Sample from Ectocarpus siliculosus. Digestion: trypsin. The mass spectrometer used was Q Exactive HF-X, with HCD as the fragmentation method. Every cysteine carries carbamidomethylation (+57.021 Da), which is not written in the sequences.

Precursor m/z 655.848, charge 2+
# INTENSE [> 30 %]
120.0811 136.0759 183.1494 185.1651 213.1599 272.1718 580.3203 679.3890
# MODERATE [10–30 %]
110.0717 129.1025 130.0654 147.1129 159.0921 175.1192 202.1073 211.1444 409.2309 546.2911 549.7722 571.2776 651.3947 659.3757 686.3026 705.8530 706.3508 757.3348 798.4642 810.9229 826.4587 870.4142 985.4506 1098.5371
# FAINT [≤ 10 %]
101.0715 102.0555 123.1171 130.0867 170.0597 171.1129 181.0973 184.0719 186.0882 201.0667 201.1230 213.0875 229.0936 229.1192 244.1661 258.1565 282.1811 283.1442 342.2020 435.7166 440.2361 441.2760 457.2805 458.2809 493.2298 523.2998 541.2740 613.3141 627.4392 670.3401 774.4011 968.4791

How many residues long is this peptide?
The peptide has 11 residues.

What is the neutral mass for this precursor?
Neutral mass = 2 × (m/z − 1.00728) = 1309.681 Da.

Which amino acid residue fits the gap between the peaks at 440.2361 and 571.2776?
The separation is 131.0415, consistent with methionine (M) at residue mass 131.0405.

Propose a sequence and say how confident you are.
LVLDLADMHQR
How sure: 99%
Alternatives: none close

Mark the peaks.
{"175.1192": "y1", "440.2361": "y3", "571.2776": "y4", "686.3026": "y5", "757.3348": "y6", "435.7166": "y7++", "985.4506": "y8", "493.2298": "y8++", "1098.5371": "y9", "549.7722": "y9++", "213.1599": "b2", "185.1651": "a2", "342.2020": "LDL internal", "101.0715": "immonium Q", "110.0717": "immonium H"}

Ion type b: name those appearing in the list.
b2.

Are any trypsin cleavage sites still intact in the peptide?
None present.

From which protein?
Proteasome subunit alpha type (Esi_0022_0053, D8LID9), residues 108 to 118.

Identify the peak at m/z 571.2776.
Identity of m/z 571.2776: y4 - the last 4 residues (MHQR), charge 1+.